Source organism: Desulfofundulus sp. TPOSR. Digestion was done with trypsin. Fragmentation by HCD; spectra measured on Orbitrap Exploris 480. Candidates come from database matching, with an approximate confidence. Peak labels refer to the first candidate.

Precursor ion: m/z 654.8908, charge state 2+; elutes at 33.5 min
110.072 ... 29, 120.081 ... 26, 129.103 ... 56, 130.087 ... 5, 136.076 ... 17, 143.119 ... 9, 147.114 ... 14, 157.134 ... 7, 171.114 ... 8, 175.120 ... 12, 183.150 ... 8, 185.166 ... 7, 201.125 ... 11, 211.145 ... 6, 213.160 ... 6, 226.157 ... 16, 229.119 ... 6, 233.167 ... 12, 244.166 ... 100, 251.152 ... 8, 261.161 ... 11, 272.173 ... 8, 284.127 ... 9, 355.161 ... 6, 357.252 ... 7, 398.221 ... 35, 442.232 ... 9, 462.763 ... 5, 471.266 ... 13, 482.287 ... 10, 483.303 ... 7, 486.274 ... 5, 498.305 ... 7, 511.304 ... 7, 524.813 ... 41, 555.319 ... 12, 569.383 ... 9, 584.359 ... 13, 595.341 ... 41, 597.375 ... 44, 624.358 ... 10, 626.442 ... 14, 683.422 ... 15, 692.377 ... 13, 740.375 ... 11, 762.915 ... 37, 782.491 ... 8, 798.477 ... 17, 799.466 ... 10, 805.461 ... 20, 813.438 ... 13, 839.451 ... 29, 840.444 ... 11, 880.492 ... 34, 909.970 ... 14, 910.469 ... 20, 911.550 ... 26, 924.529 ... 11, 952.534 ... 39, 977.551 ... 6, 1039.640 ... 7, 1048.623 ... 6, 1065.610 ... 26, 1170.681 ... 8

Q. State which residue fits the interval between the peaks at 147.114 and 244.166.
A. The distance between the peaks is 97.052, which fits the residue mass of proline (P), 97.053.

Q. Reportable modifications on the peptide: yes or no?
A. None.

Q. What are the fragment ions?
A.
147.114,y1
244.166,y2
357.252,y3
798.477,y8
911.550,y9
1048.623,y10
524.813,y10(2+)
261.161,b2
398.221,b3
511.304,b4
740.375,b7
839.451,b8
952.534,b9
1065.610,b10
129.103,y1-H2O
130.087,y1-NH3
226.157,y2-H2O
233.167,a2
924.529,a9
143.119,internal-LG-CO
171.114,internal-LG
183.150,internal-IP-CO
185.166,internal-VI-CO
211.145,internal-IP
213.160,internal-VI
251.152,internal-LH
110.072,imm(H)
120.081,imm(F)

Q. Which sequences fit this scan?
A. {"FLHLGGDVIIPK": "99%"}